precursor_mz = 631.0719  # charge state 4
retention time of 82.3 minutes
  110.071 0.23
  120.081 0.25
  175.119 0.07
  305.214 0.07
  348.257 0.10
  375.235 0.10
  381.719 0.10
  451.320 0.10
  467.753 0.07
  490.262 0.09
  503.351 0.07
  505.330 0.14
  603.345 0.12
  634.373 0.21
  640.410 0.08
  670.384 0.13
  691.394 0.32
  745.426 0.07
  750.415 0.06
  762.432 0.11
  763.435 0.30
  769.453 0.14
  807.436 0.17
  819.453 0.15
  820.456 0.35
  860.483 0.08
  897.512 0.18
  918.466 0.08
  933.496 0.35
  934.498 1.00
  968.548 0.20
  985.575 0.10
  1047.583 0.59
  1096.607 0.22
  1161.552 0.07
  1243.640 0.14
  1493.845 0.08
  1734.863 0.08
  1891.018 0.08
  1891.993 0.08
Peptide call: (tmtpro)-LHDINAQM(ox)VEDQGFLDSLR, 0.99
Elemental formula: C102[13C]7H174N28[15N]2O36S
Calculated mass: 2520.2603 Da
Bond coverage: 11 of 18
Measured neutral mass: 2520.258 Da
Stretches of unproven order: L1-D3, I4-N5, V9-Q12, S17-L18
What each peak is: imm. H = 110.071, imm. F = 120.081, y1 = 175.119, cleaved tag = 305.214, y3 = 375.235, y4 = 490.262, y5 = 603.345, b3 = 670.384, y6 = 750.415, y7 = 807.436, b5 = 897.512, y8-NH3 = 918.466, b6 = 968.548, b7 = 1096.607, y10-H2O = 1161.552, b8 = 1243.640

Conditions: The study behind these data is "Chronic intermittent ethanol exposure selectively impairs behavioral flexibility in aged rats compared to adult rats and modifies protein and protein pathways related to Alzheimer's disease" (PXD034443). Sample from Rattus norvegicus. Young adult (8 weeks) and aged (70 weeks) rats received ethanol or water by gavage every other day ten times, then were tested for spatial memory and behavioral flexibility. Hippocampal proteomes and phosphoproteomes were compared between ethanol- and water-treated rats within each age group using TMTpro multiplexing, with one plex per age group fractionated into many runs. The protease here was trypsin. Analysis was carried out on Q Exactive HF.